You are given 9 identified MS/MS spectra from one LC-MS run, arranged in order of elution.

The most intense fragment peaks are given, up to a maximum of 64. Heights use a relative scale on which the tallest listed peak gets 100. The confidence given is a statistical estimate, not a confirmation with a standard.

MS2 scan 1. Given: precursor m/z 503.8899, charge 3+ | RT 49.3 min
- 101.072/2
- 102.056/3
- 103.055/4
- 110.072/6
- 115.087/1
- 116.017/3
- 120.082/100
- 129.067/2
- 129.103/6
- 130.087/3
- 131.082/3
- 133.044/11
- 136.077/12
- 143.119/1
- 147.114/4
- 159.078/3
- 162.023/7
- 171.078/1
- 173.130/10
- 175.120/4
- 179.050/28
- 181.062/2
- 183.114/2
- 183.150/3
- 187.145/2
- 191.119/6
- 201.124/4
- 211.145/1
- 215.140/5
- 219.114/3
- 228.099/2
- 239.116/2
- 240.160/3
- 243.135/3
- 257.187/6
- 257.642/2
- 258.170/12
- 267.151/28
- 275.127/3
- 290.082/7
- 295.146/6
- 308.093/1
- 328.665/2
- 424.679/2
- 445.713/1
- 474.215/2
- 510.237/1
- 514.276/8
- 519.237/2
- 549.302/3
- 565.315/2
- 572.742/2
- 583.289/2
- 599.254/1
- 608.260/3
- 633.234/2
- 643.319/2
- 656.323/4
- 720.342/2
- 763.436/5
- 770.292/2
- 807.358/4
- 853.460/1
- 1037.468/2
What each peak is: 179.050: y1 +C(+57.02); 308.093: y2 +E; 633.234: y5 +HTS; 770.292: y6 +H; 572.742: y10^2+; 608.260: y11^2+ +A; 295.146: b2 +FF; 290.082: y2-18; 599.254: y11-18^2+; 267.151: a2; 131.082: int AS-28; 159.078: int AS; 173.130: int SL-28; 183.114: int SL-18; 191.119: int FA-28; 201.124: int SL; 219.114: int FA; 239.116: int HT; 275.127: int HH; 102.056: imm. E; 110.072: imm. H; 120.082: imm. F; 133.044: imm. C(cam)
Candidate sequences:
- FFASSSLHHTSEC(+57.02) | 0.99
Elemental formula: C65H92N18O22S | Matched intensity: 64% | Taxon: Homo sapiens

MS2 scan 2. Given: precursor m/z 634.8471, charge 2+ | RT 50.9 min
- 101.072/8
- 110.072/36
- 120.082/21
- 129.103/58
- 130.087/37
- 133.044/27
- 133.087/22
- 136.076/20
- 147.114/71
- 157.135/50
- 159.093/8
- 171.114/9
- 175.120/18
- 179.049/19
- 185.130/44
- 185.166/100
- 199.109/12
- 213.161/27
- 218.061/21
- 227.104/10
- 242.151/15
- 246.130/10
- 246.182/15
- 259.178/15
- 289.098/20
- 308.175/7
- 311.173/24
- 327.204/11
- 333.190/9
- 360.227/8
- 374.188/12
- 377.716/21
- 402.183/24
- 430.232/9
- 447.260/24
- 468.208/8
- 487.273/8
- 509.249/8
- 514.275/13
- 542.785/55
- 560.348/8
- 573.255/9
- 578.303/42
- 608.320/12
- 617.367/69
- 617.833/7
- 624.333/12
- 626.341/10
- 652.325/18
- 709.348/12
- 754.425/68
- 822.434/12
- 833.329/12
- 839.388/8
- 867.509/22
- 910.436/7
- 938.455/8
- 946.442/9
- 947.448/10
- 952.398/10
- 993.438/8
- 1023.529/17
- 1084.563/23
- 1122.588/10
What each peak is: 147.114: y1 +K; 246.182: y2 +V; 360.227: y3 +N; 447.260: y4 +S; 560.348: y5 +L; 617.367: y6 +G; 754.425: y7 +H; 377.716: y7^2+; 867.509: y8 +I; 514.275: y9^2+ +C(+57.02); 1084.563: y10 +G; 542.785: y10^2+; 578.303: y11^2+ +A; 185.130: b2 +LA; 242.151: b3 +G; 402.183: b4 +C(+57.02); 652.325: b6 +IH; 709.348: b7 +G; 822.434: b8 +L; 1122.588: b11 +SNV; 129.103: y1-18; 130.087: y1-17; 430.232: y4-17; 157.135: a2; 374.188: a4; 624.333: a6; 171.114: int GL; 218.061: int GC(+57.02); 289.098: int AGC(+57.02); 308.175: int IHG; 468.208: int GC(+57.02)IH; 110.072: imm. H; 133.044: imm. C(cam)
Candidate sequences:
- LAGC(+57.02)IHGLSNVK | 0.99
Elemental formula: C54H93N17O16S | Matched intensity: 65% | Taxon: Homo sapiens

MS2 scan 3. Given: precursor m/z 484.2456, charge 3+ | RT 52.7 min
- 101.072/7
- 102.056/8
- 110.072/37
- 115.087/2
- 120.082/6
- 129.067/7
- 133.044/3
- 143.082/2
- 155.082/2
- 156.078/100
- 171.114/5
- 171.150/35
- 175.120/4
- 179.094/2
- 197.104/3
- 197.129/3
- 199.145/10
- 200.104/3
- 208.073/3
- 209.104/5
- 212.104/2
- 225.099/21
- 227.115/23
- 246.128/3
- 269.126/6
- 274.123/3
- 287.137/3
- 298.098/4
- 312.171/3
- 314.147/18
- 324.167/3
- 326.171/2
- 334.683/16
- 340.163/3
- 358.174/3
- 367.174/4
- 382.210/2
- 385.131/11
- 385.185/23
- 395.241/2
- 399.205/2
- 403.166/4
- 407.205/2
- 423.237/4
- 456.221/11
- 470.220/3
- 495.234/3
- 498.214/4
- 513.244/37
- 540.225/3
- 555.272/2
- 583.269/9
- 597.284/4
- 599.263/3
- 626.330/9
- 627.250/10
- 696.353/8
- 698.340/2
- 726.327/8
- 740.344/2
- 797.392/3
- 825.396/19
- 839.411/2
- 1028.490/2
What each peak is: 156.078: y1 +H; 227.115: y2 +A; 314.147: y3 +S; 385.185: y4 +A; 456.221: y5 +A; 513.244: y6 +G; 626.330: y7 +L; 1028.490: y10 +C(+57.02)LE; 199.145: b2 +VV; 423.237: b4 +SH; 583.269: b5 +C(+57.02); 696.353: b6 +L; 825.396: b7 +E; 209.104: y2-18; 367.174: y4-18; 495.234: y6-18; 171.150: a2; 395.241: a4; 555.272: a5; 101.072: int GA-28; 115.087: int AA-28; 129.067: int GA; 143.082: int AA; 171.114: int LG; 197.104: int SH-28; 200.104: int GAA; 225.099: int SH; 246.128: int C(+57.02)L-28; 274.123: int C(+57.02)L; 287.137: int GAAS; 298.098: int HC(+57.02); 324.167: int VSH; 385.131: int SHC(+57.02); 403.166: int C(+57.02)LE; 498.214: int SHC(+57.02)L; 540.225: int HC(+57.02)LE; 102.056: imm. E; 110.072: imm. H; 133.044: imm. C(cam)
Candidate sequences:
- VVSHC(+57.02)LELGAASAH | 0.99
Elemental formula: C61H99N19O20S | Matched intensity: 82% | Taxon: Homo sapiens

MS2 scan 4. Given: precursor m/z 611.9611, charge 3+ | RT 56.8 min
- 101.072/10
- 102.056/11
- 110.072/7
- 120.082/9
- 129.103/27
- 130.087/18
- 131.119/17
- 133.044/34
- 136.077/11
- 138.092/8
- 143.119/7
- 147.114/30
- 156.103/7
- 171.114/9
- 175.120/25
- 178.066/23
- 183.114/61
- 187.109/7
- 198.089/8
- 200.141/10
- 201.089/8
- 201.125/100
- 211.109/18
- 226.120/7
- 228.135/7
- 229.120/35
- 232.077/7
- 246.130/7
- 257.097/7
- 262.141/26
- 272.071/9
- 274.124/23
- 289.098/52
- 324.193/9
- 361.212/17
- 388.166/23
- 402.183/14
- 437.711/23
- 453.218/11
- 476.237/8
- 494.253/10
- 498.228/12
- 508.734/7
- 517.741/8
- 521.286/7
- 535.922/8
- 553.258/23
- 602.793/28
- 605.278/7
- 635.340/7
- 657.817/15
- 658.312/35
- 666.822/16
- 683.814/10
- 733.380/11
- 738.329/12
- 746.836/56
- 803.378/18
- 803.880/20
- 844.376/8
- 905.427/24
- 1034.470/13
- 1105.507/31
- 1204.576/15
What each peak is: 147.114: y1 +K; 262.141: y2 +D; 361.212: y3 +V; 476.237: y4 +D; 605.278: y5 +E; 733.380: y6 +K; 905.427: y8 +GD; 453.218: y8^2+; 1034.470: y9 +E; 517.741: y9^2+; 1105.507: y10 +A; 553.258: y10^2+; 1204.576: y11 +V; 602.793: y11^2+; 666.822: y12^2+ +Q; 746.836: y13^2+ +C(+57.02); 498.228: y13^3+; 803.378: y14^2+ +I; 535.922: y14^3+; 229.120: b2 +EV; 844.376: b15^2+; 129.103: y1-18; 130.087: y1-17; 508.734: y9-18^2+; 657.817: y12-18^2+; 658.312: y12-17^2+; 738.329: y13-17^2+; 211.109: b2-18; 324.193: b3-18; 102.056: a1; 201.125: a2; 143.119: int VA-28; 171.114: int VA; 200.141: int QV-28; 201.089: int AE; 228.135: int QV; 246.130: int IC(+57.02)-28; 274.124: int IC(+57.02); 289.098: int C(+57.02)Q; 388.166: int C(+57.02)QV; 402.183: int IC(+57.02)Q; 101.072: imm. Q; 133.044: imm. C(cam); 803.880: y14^2+ M+1
Candidate sequences:
- EVIC(+57.02)QVAEGDKEDVDK | 0.99
Elemental formula: C75H124N20O31S | Matched intensity: 77% | Taxon: Homo sapiens

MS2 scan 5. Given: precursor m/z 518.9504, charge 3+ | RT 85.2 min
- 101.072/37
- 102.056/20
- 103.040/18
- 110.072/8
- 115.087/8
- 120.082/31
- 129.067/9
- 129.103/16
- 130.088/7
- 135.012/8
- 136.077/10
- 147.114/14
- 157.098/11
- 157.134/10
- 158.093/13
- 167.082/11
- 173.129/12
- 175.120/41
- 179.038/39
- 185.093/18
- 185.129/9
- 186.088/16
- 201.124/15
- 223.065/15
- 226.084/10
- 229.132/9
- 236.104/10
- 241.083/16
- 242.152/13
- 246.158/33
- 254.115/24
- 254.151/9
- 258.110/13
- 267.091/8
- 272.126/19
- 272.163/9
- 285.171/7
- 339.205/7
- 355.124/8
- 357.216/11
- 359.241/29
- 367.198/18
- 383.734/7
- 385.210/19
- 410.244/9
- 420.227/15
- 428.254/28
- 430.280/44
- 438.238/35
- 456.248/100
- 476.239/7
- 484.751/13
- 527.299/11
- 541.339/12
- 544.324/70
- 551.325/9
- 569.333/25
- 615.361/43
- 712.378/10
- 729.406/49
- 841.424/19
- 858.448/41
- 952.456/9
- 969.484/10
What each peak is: 175.120: y1 +R; 246.158: y2 +A; 359.241: y3 +L; 430.280: y4 +A; 544.324: y5 +N; 615.361: y6 +A; 729.406: y7 +N; 858.448: y8 +E; 185.093: b2 +PS; 272.126: b3 +S; 385.210: b4 +L; 456.248: b5 +A; 569.333: b6 +I; 158.093: y1-17; 229.132: y2-17; 527.299: y5-17; 712.378: y7-17; 841.424: y8-17; 969.484: y9-17; 484.751: y9-18^2+; 167.082: b2-18; 254.115: b3-18; 367.198: b4-18; 438.238: b5-18; 551.325: b6-18; 157.098: a2; 357.216: a4; 428.254: a5; 541.339: a6; 157.134: int LA-28; 173.129: int SL-28; 185.129: int LA; 186.088: int NA; 201.124: int SL; 242.152: int IQ; 254.151: int SLA-18; 258.110: int QE; 272.163: int SLA; 101.072: imm. Q; 102.056: imm. E
Candidate sequences:
- PSSLAIQENANALAR | 0.99
Elemental formula: C65H111N21O23 | Matched intensity: 76% | Taxon: Homo sapiens

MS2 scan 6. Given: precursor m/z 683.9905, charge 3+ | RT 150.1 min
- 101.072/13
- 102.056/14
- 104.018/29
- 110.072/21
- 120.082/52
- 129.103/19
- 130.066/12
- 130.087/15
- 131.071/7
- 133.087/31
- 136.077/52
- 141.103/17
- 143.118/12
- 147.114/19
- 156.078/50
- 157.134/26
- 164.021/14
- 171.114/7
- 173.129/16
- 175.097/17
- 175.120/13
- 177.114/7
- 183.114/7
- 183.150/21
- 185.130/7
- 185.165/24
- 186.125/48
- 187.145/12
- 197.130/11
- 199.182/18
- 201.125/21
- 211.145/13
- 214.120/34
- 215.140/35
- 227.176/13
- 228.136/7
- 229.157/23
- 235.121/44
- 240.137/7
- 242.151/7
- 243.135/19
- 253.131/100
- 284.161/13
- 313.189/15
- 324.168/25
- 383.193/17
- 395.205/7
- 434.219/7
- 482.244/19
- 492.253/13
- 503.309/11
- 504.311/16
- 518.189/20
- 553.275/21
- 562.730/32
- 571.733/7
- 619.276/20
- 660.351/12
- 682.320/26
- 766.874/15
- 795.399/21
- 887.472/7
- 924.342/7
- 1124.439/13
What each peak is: 156.078: y1 +H; 253.131: y2 +P; 324.168: y3 +A; 395.205: y4 +A; 482.244: y5 +S; 553.275: y6 +A; 682.320: y7 +E; 795.399: y8 +L; 235.121: y2-18; 924.342: b10-18; 240.137: int AAP; 102.056: imm. E; 110.072: imm. H; 120.082: imm. F
Candidate sequences:
- M(+15.99)TGGGFGGC(+57.02)TVTLLEASAAPH | 0.90
Elemental formula: C86H136N24O30S2 | Matched intensity: 32% | Taxon: Homo sapiens

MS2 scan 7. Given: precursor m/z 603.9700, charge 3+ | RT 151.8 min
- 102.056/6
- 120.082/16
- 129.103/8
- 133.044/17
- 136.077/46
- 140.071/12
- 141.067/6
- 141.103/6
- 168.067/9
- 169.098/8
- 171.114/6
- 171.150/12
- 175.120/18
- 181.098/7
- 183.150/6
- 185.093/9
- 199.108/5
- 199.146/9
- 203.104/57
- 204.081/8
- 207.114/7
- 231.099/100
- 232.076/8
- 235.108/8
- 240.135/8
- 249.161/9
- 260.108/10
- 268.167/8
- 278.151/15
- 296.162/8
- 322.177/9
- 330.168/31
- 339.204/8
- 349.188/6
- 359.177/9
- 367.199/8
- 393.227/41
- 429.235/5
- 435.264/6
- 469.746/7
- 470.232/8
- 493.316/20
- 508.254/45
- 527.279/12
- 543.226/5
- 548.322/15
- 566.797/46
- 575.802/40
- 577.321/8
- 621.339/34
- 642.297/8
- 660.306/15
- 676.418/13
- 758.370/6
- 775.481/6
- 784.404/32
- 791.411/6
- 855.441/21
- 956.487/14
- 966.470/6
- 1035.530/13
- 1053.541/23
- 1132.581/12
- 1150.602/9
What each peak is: 175.120: y1 +R; 393.227: y3 +FA; 508.254: y4 +D; 621.339: y5 +I; 784.404: y6 +Y; 855.441: y7 +A; 956.487: y8 +T; 1053.541: y9 +P; 527.279: y9^2+; 1150.602: y10 +P; 575.802: y10^2+; 231.099: b2 +TE; 330.168: b3 +V; 429.235: b4 +V; 660.306: b6 +C(+57.02)A; 469.746: y8-18^2+; 470.232: y8-17^2+; 1035.530: y9-18; 1132.581: y10-18; 566.797: y10-18^2+; 642.297: b6-18; 203.104: a2; 141.103: int AP-28; 169.098: int AP; 171.114: int PT-28; 171.150: int VV-28; 181.098: int PT-18; 199.108: int PT; 199.146: int VV; 204.081: int C(+57.02)A-28; 207.114: int AY-28; 232.076: int C(+57.02)A; 235.108: int AY; 260.108: int VC(+57.02); 278.151: int PPT-18; 296.162: int PPT; 359.177: int VVC(+57.02); 367.199: int APPT; 102.056: imm. E; 120.082: imm. F; 133.044: imm. C(cam); 136.077: imm. Y
Candidate sequences:
- TEVVC(+57.02)APPTAYIDFAR | 0.99
Elemental formula: C81H124N20O25S | Matched intensity: 81% | Taxon: Homo sapiens

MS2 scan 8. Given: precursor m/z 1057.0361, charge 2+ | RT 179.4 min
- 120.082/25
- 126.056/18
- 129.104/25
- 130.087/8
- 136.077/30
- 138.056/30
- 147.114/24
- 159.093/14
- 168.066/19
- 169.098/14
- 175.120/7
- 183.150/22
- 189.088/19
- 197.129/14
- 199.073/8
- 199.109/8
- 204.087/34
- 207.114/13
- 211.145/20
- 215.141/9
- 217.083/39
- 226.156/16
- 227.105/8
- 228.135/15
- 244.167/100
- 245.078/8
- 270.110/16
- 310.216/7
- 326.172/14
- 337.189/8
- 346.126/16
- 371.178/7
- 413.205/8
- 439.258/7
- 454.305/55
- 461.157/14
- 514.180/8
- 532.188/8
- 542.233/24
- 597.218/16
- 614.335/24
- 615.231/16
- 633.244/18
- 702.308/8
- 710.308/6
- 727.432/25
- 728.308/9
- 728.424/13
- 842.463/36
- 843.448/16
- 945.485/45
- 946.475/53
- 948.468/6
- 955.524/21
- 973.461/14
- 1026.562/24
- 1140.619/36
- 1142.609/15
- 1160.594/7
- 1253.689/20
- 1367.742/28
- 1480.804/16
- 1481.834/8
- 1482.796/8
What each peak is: 147.114: y1 +K; 244.167: y2 +P; 454.305: y4 +PL; 614.335: y5 +C(+57.02); 727.432: y6 +L; 842.463: y7 +N(+0.98); 955.524: y8 +I; 1026.562: y9 +A; 1140.619: y10 +N; 1253.689: y11 +L; 1367.742: y12 +N; 1480.804: y13 +L; 217.083: b2 +SE; 346.126: b3 +E; 461.157: b4 +D; 532.188: b5 +A; 633.244: b6 +T; 973.461: b9 +LNL; 129.104: y1-18; 130.087: y1-17; 226.156: y2-18; 199.073: b2-18; 514.180: b5-18; 615.231: b6-18; 728.308: b7-18; 189.088: a2; 183.150: int PL-28; 197.129: int TL-18; 211.145: int PL; 215.141: int TL; 228.135: int LN; 245.078: int ED; 371.178: int LC(+57.02)P
Candidate sequences:
- SEEDATLNLNAIN(+0.98)LC(+57.02)PLPK | 0.99
Elemental formula: C90H149N23O33S | Matched intensity: 59% | Taxon: Homo sapiens

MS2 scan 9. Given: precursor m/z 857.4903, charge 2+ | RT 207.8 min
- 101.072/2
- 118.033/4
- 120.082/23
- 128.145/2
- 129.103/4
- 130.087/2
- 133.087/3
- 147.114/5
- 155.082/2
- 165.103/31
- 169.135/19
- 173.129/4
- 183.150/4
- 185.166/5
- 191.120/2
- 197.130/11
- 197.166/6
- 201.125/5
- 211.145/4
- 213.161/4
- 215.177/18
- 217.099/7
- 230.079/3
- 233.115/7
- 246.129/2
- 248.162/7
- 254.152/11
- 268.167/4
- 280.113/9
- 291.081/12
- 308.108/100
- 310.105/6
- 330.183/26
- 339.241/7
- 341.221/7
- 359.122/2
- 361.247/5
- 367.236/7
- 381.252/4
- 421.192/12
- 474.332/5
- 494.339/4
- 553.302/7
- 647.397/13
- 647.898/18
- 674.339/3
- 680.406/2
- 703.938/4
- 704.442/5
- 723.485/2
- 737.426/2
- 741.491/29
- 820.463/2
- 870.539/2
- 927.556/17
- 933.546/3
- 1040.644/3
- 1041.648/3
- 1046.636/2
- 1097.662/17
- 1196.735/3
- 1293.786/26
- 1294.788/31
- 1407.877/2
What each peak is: 147.114: y1 +K; 248.162: y2 +T; 361.247: y3 +L; 474.332: y4 +L; 741.491: y7 +PGL; 870.539: y8 +E; 927.556: y9 +G; 1040.644: y10 +L; 1097.662: y11 +G; 1196.735: y12 +V; 1293.786: y13 +P; 647.397: y13^2+; 703.938: y14^2+ +I; 308.108: b2 +FC(+57.02); 421.192: b3 +I; 674.339: b6 +PVG; 129.103: y1-18; 130.087: y1-17; 723.485: y7-18; 280.113: a2; 155.082: int PG; 169.135: int PV-28; 183.150: int IP-28; 197.130: int PV; 211.145: int IP; 254.152: int PVG; 268.167: int PGL; 367.236: int IPVG; 381.252: int PGLL; 494.339: int PGLLL; 553.302: int PVGLGE; 120.082: imm. F; 647.898: y13^2+ M+1; 704.442: y14^2+ M+1; 1041.648: y10 M+1; 1294.788: y13 M+1
Candidate sequences:
- FC(+57.02)IPVGLGEPGLLLTK | 0.99
Elemental formula: C80H132N18O21S | Matched intensity: 70% | Taxon: Homo sapiens

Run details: The sample under study is from Homo sapiens. The spectra were recorded with HCD fragmentation.